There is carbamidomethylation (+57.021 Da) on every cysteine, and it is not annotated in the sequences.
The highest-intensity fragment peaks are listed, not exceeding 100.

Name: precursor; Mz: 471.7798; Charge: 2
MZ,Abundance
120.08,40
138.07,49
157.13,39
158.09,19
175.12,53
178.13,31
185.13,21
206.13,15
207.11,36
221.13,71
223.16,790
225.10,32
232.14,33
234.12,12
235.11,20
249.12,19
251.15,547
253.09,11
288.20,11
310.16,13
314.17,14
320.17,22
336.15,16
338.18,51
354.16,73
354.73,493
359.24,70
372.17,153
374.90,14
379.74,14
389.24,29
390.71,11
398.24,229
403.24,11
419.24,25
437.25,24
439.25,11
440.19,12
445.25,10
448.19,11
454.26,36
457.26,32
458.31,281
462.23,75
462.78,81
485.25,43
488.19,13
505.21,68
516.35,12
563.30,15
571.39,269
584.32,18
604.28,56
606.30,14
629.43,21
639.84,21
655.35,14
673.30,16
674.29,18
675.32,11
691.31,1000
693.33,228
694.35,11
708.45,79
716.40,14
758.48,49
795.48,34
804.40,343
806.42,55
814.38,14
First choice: FSHIVAIR 99%
Mods: none; Elemental formula: C44H71N13O10; Explained intensity: 36%; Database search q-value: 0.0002; Organism: Schizosaccharomyces pombe; Stretches of unproven order: none
Fragment assignments:
ion	m/z
y6^2	354.73
y4	458.31
y5	571.39
y7^2	398.24
b3	372.17
precursor-H2O^2	462.78
y6	708.45
b3-H2O	354.16
y3	359.24
y1	175.12
internal-SHI	338.18
b4	485.25
immonium F	120.08
a2	207.11
y7	795.48
a4	457.26
y7-H2O^2	389.24
internal-SHIV	437.25
internal-SHI-H2O	320.17
b2	235.11
y1-NH3	158.09
b5	584.32
b6	655.35
b4-H2O^2	234.12
y2	288.20

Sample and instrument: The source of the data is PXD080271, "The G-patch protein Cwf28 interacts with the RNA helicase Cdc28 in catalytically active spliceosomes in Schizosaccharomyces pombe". The specimen is from Schizosaccharomyces pombe. The study asks which proteins associate with the essential fission yeast G-patch protein Cwf28, to place it within the spliceosome. Native Cwf28-containing complexes were isolated by tandem affinity purification from a TAP-tagged strain and identified by LC-MS/MS. Two biological replicates were each measured in technical duplicate, with no control pulldown. Experimental condition: strain: h- cwf28-TAP::KanMX4; genotype: Cwf28 C-terminally TAP-tagged; material: tandem affinity purification eluate from cells; treatment: bait: Cwf28-TAP; medium: YE + 5S, 32 °C; extract: tandem affinity purification, tryptic digest. The sample was digested using trypsin. Spectra were acquired by HCD fragmentation; the instrument was LTQ Orbitrap Elite.